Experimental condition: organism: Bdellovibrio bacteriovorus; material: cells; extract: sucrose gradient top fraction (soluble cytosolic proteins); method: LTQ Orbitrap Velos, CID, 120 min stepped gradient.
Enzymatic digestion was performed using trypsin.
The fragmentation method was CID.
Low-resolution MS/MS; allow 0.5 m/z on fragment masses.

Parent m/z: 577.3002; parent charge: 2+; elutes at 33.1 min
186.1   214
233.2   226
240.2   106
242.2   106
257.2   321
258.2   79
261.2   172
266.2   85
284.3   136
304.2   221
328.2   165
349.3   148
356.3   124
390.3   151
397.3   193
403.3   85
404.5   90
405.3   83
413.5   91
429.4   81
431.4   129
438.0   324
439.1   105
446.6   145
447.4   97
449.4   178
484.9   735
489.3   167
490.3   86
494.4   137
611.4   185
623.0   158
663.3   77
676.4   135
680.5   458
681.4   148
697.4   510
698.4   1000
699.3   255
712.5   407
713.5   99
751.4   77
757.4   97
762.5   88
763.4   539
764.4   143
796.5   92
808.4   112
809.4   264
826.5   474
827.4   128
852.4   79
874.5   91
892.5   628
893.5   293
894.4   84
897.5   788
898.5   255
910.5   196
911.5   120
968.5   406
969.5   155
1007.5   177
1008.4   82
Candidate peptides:
  NAAAQSVDIHK (confidence 0.99)
Modifications: none; Mass error: -2.5 ppm; Intensity explained: 48%; Backbone bonds with an ion: 8 of 10; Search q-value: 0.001; Source protein: Signal transduction protein (B9G79_09230, A0A1Z3N8D7); Residues: 2-12; Organism: Bdellovibrio bacteriovorus; Precursor neutral mass: 1152.586 Da
Fragment assignments:
- y6, 698.4
- y8, 897.5
- y9 2+, 484.9
- y7, 826.5
- y9, 968.5
- b3, 257.2
- y7-NH3, 809.4
- y8 isotope, 898.5
- y6 isotope, 699.3
- b2, 186.1
- y3, 397.3
- y5, 611.4
- y8 2+, 449.4
- b10, 1007.5
- b4, 328.2
- y9 isotope, 969.5
- y2, 284.3
- y7 isotope, 827.4
- y7-H2O, 808.4
- b3-NH3, 240.2
- b8, 757.4
- y2-H2O, 266.2
- b10 isotope, 1008.4
- b9-H2O, 852.4